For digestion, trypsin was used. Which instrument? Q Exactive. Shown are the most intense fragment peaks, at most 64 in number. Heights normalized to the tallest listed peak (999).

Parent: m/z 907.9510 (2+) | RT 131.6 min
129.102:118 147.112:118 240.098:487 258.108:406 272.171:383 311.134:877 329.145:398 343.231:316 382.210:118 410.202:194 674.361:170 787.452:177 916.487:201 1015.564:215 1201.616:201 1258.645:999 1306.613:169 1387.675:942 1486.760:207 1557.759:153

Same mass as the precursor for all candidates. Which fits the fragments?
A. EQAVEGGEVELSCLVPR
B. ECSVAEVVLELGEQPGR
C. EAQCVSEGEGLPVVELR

A fits best. b and y ions matched in the spectrum: 11 for A, 0 for B and 2 for C.

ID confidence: firm, 99%
Annotated peaks:
m/z 272.17: y2
m/z 674.36: y6
m/z 787.45: y7
m/z 916.49: y8
m/z 1015.56: y9
m/z 1201.62: y11
m/z 1258.65: y12
m/z 1387.68: y13
m/z 1486.76: y14
m/z 258.11: b2
m/z 329.15: b3
m/z 240.10: b2-H2O
m/z 311.13: b3-H2O
m/z 410.20: b4-H2O